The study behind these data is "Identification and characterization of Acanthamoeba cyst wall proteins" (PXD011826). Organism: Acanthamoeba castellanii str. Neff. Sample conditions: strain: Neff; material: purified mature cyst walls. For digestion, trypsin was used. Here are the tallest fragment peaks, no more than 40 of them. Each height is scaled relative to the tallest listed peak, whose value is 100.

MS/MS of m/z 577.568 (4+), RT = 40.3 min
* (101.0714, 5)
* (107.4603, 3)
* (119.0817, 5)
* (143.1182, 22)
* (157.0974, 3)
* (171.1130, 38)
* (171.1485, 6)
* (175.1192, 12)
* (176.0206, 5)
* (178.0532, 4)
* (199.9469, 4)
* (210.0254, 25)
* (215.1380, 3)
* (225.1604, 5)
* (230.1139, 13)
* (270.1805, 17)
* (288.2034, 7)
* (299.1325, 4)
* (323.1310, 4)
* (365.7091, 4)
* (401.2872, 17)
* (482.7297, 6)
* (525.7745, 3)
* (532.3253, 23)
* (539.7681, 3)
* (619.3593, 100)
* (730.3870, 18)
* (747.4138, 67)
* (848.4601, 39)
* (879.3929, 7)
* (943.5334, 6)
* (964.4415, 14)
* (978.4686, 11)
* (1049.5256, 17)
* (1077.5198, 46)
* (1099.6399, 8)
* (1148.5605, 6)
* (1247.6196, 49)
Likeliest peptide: VAVVDDNHNLIGVLTQSMLLR (99%)
Modified residues: none; Chemical formula: C100H171N29O31S; Calculated monoisotopic mass: 2306.2417 Da; Intensity explained: 81%; Bond coverage: 12 of 20; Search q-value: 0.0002; Protein: CBS domain containing protein (ACA1_077280, L8GM13); Position in protein: 143-163; Precursor neutral mass: 2306.243 Da
Peak identities:
y1+	175.1192
y2+	288.2034
y3+	401.2872
y4+	532.3253
y5+	619.3593
y6+	747.4138
y7+	848.4601
b2+	171.1130
b3+	270.1805
b9+	964.4415
b9++	482.7297
b10+	1077.5198
b12+	1247.6196
b14++	730.3870
y8-H2O+	943.5334
y10-H2O+	1099.6399
a2+	143.1182
int(GV)	157.0974
int(LT)	215.1380
int(TQ)	230.1139
imm. Q	101.0714